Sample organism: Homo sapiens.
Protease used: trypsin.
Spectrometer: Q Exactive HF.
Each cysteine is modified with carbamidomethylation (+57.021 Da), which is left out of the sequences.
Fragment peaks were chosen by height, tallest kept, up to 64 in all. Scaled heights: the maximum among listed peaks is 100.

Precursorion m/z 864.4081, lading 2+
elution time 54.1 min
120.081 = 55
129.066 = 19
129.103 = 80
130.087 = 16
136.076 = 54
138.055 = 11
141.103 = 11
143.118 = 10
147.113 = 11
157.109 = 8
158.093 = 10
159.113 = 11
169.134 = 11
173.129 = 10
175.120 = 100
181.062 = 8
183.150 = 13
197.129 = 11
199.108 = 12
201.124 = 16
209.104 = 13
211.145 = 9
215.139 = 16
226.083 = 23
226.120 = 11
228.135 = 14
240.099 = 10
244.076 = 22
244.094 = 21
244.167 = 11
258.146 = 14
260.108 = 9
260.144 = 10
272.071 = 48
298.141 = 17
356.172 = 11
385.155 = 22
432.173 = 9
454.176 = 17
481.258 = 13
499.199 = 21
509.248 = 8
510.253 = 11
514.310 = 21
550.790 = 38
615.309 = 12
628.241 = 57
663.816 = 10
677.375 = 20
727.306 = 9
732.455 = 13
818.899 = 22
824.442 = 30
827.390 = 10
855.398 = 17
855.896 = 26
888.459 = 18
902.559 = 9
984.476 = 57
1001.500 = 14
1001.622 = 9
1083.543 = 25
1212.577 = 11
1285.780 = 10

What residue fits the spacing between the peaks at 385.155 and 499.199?
A difference of 114.044 is observed; it matches asparagine (N), residue mass 114.043.

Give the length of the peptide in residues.
Length: 13 residues.

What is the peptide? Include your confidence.
[-17.0265]-QCLNEVCFYSLRR
Certainty: confident, 99%
Alternative assignments: none found

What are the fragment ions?
175.120 (y1); 1001.500 (y7); 550.790 (y8(2+)); 615.309 (y9(2+)); 272.071 (b2); 385.155 (b3); 499.199 (b4); 628.241 (b5); 727.306 (b6); 157.109 (y1-H2O); 158.093 (y1-NH3); 514.310 (y4-NH3); 677.375 (y5-NH3); 824.442 (y6-NH3); 984.476 (y7-NH3); 1083.543 (y8-NH3); 1212.577 (y9-NH3); 663.816 (y10-NH3(2+)); 244.076 (a2); 855.398 (prec-H2O(2+)); 855.896 (prec-NH3(2+)); 173.129 (int. SL-CO); 201.124 (int. SL); 226.083 (int. NE-H2O); 228.135 (int. LN); 244.094 (int. NE); 260.108 (int. VC); 120.081 (Imm-F); 136.076 (Imm-Y)

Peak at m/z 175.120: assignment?
m/z 175.120 is y1: the last residue (R), charge 1+.

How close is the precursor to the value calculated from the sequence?
Against the calculated m/z of 864.4032, the error is +5.6 ppm.